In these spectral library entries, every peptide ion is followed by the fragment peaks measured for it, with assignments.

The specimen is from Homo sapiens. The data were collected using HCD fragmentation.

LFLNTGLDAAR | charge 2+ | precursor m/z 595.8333
add_peak(110.072, 0.067)
add_peak(120.082, 0.588) [imm F]
add_peak(129.103, 0.037)
add_peak(158.093, 0.030) [y1-NH3]
add_peak(175.120, 0.153) [y1]
add_peak(180.078, 0.026)
add_peak(183.114, 0.046)
add_peak(199.181, 0.027)
add_peak(208.073, 0.034)
add_peak(211.108, 0.036)
add_peak(216.099, 0.057) [int. NT]
add_peak(228.135, 0.071) [int. LN]
add_peak(233.166, 1.000) [a2]
add_peak(246.157, 0.038) [y2]
add_peak(253.095, 0.043)
add_peak(261.161, 0.555) [b2]
add_peak(311.172, 0.030) [int. LNT-H2O]
add_peak(317.195, 0.417) [y3]
add_peak(329.184, 0.037) [int. LNT]
add_peak(341.221, 0.024)
add_peak(343.187, 0.032) [y7-H2O++]
add_peak(375.204, 0.027) [int. FLN]
add_peak(377.698, 0.023)
add_peak(400.209, 0.049) [y8-H2O++]
add_peak(400.705, 0.029) [y8-NH3++]
add_peak(415.195, 0.025) [y4-NH3]
add_peak(422.167, 0.052)
add_peak(432.223, 0.153) [y4]
add_peak(545.307, 0.073) [y5]
add_peak(565.278, 0.026)
add_peak(602.329, 0.423) [y6]
add_peak(685.364, 0.045) [y7-H2O]
add_peak(703.377, 0.406) [y7]
add_peak(799.409, 0.124) [y8-H2O]
add_peak(800.396, 0.225) [y8-NH3]
add_peak(817.420, 0.585) [y8]
add_peak(912.497, 0.065) [y9-H2O]
add_peak(913.482, 0.148) [y9-NH3]
add_peak(930.506, 0.557) [y9]
add_peak(1077.576, 0.053) [y10]
Confidence in the match: very high, 99%

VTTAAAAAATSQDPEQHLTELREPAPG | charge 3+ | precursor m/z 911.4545
add_peak(101.071, 0.250) [imm Q]
add_peak(120.081, 0.391)
add_peak(129.102, 0.422)
add_peak(136.076, 0.255)
add_peak(147.112, 0.237)
add_peak(173.092, 0.845) [y2]
add_peak(173.128, 0.313) [a2]
add_peak(175.119, 0.343)
add_peak(201.124, 0.371) [b2]
add_peak(214.119, 0.351) [int. AAA]
add_peak(244.129, 0.372) [y3]
add_peak(284.160, 0.492) [b3-H2O]
add_peak(285.157, 0.239) [int. AAAA]
add_peak(345.177, 0.279) [int. TTAA]
add_peak(355.201, 0.251) [b4-H2O]
add_peak(397.208, 0.243)
add_peak(398.203, 0.316)
add_peak(426.236, 0.257) [b5-H2O]
add_peak(626.325, 0.296) [y6]
add_peak(739.413, 0.398) [y7]
add_peak(787.402, 1.000) [y14++]
add_peak(821.410, 0.433)
add_peak(868.448, 0.316) [y8]
add_peak(869.907, 0.393)
add_peak(893.451, 0.643)
add_peak(901.910, 0.713)
add_peak(906.470, 0.328)
add_peak(952.459, 0.479) [y17++]
add_peak(969.499, 0.583) [y9]
add_peak(984.477, 0.294)
add_peak(1002.988, 0.541) [y18++]
add_peak(1038.507, 0.696) [y19++]
add_peak(1074.020, 0.542) [y20++]
add_peak(1082.584, 0.408) [y10]
add_peak(1109.545, 0.535) [y21++]
add_peak(1145.060, 0.429) [y22++]
add_peak(1180.580, 0.312) [y23++]
add_peak(1211.607, 0.346)
add_peak(1219.639, 0.527) [y11]
add_peak(1573.794, 0.781) [y14]
Confidence in the match: very high, 99%

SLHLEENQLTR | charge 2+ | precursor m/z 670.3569
add_peak(110.072, 0.296) [imm H]
add_peak(138.067, 0.039)
add_peak(173.130, 0.086) [a2]
add_peak(175.120, 0.049) [y1]
add_peak(187.146, 0.020)
add_peak(223.156, 0.076) [int. LH-CO]
add_peak(251.151, 0.146) [int. LH]
add_peak(276.168, 0.037) [y2]
add_peak(294.194, 0.018)
add_peak(320.173, 0.163) [b3-H2O]
add_peak(338.184, 0.452) [b3]
add_peak(355.071, 0.017)
add_peak(360.029, 0.016)
add_peak(362.185, 0.022) [int. HLE-H2O]
add_peak(380.196, 0.020) [int. HLE]
add_peak(389.252, 0.030) [y3]
add_peak(423.275, 0.030) [a4]
add_peak(451.269, 0.097) [b4]
add_peak(489.737, 0.021)
add_peak(493.233, 0.017)
add_peak(517.313, 0.025) [y4]
add_peak(554.257, 0.021)
add_peak(561.292, 0.049) [y9-H2O++]
add_peak(570.297, 1.000) [y9++]
add_peak(579.259, 0.017)
add_peak(580.316, 0.052) [b5]
add_peak(606.324, 0.046)
add_peak(626.841, 0.036) [y10++]
add_peak(627.335, 0.020)
add_peak(631.356, 0.094) [y5]
add_peak(643.835, 0.045)
add_peak(661.353, 0.049) [precursor-H2O++]
add_peak(709.355, 0.021) [b6]
add_peak(760.400, 0.181) [y6]
add_peak(871.429, 0.028) [y7-H2O]
add_peak(872.419, 0.021) [y7-NH3]
add_peak(889.442, 0.653) [y7]
add_peak(951.459, 0.025) [b8]
add_peak(1002.527, 0.691) [y8]
add_peak(1139.587, 0.107) [y9]
Confidence in the match: very high, 99%

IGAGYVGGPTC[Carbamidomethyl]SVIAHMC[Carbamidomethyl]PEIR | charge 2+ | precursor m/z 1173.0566
add_peak(110.071, 0.356) [imm H]
add_peak(120.080, 0.167)
add_peak(129.102, 0.142)
add_peak(136.076, 0.347) [imm Y]
add_peak(171.112, 0.209) [b2]
add_peak(175.118, 0.506) [y1]
add_peak(193.097, 0.143)
add_peak(271.176, 0.138) [y2-NH3]
add_peak(288.202, 0.537) [y2]
add_peak(321.156, 0.332)
add_peak(349.150, 0.345) [int. GAGY]
add_peak(417.212, 0.167)
add_peak(420.224, 0.270)
add_peak(434.240, 0.442) [a5]
add_peak(448.216, 0.322)
add_peak(462.233, 0.243) [b5]
add_peak(514.298, 0.634) [y4]
add_peak(516.282, 0.164)
add_peak(533.307, 0.175) [a6]
add_peak(561.300, 0.136) [b6]
add_peak(657.327, 0.183) [b8-H2O]
add_peak(674.327, 0.579) [y5]
add_peak(805.366, 0.607) [y6]
add_peak(835.887, 0.160) [y14++]
add_peak(864.897, 0.224)
add_peak(892.915, 0.328) [y16++]
add_peak(942.430, 1.000) [y7]
add_peak(942.948, 0.272)
add_peak(1013.460, 0.903) [y8]
add_peak(1126.542, 0.482) [y9]
add_peak(1312.645, 0.236) [y11]
add_peak(1313.632, 0.193)
add_peak(1333.738, 0.232)
add_peak(1472.653, 0.172) [y12]
add_peak(1670.794, 0.291) [y14]
add_peak(1671.758, 0.272)
add_peak(1672.782, 0.253)
add_peak(1727.807, 0.219) [y15]
add_peak(1784.823, 0.540) [y16]
add_peak(1883.855, 0.134) [y17]
Confidence in the match: very high, 99%